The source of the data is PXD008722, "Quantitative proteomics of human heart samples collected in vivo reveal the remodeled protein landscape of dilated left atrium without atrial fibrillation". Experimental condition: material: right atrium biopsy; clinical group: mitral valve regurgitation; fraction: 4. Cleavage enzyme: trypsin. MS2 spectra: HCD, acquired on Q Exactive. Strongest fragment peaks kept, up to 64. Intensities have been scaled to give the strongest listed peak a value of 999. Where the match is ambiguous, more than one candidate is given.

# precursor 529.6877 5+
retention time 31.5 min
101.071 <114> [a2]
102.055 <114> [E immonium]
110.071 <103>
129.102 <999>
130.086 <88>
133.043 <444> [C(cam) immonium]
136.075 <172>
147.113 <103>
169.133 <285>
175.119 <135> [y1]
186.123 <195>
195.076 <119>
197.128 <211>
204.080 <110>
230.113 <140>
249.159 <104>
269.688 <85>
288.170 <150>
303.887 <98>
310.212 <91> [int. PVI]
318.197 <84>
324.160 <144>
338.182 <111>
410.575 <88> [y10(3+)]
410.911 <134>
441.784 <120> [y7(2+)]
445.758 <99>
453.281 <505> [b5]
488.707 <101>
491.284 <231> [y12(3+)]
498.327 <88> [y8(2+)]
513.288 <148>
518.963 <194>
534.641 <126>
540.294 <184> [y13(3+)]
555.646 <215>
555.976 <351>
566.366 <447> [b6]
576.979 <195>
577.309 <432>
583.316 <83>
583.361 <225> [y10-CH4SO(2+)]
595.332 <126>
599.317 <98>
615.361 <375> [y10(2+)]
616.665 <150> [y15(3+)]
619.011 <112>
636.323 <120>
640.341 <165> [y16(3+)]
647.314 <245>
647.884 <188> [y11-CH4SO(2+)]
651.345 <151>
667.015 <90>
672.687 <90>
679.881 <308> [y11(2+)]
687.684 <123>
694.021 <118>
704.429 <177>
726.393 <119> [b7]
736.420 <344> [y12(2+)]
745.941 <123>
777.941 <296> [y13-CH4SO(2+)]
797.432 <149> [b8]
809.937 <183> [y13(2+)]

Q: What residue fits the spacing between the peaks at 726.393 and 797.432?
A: A difference of 71.039 is observed; it matches alanine (A), residue mass 71.037.

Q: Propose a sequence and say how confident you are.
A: AGKPVIC(cam)ATQM(ox)LESM(ox)IKKPRPTR
P(correct): 99%

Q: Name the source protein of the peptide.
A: Pyruvate kinase PKM (PKM, P14618), residues 320 to 342.

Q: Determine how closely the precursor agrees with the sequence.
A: theoretical_mz=529.6877; error=-0.1 ppm.